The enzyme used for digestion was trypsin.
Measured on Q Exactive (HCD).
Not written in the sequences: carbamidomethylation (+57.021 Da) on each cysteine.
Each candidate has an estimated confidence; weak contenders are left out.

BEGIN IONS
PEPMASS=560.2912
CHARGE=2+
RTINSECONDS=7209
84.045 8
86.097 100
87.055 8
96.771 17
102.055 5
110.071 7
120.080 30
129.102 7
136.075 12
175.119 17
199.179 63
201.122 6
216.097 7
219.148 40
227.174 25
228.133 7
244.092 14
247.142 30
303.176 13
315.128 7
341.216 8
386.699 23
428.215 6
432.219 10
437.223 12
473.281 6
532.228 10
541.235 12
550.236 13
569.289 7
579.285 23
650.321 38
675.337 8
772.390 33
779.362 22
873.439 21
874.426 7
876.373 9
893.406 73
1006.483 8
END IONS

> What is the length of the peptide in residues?
9 amino acid residues.

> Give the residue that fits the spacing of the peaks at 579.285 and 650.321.
The residue matching the gap of 71.036 is alanine (A), residue mass 71.037.

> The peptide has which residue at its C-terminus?
R, arginine.

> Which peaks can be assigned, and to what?
175.12 (y1+); 303.18 (y2+); 432.22 (y3+); 579.29 (y4+); 650.32 (y5+); 779.36 (y6+); 893.41 (y7+); 1006.48 (y8+); 227.17 (b2+); 341.22 (b3+); 876.37 (y7-NH3+); 199.18 (a2+); 216.10 (int(NE-CO)); 228.13 (int(LN)); 244.09 (int(NE)); 315.13 (int(NEA)); 428.22 (int(LNEA)); 84.05 (E-H2O immonium); 86.10 (L/I immonium); 87.06 (N immonium); 102.06 (E immonium); 120.08 (F immonium)

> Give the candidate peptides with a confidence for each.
{"LLNEAFEQR": 0.99}

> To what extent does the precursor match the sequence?
The theoretical value, m/z 560.2933, yields a relative error of -3.7 ppm.

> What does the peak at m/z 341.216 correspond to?
Assignment for m/z 341.216: b3+, i.e. the first 3 residues (LLN), charge 1+.

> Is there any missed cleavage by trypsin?
Count: 0.

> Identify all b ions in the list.
b2 and b3.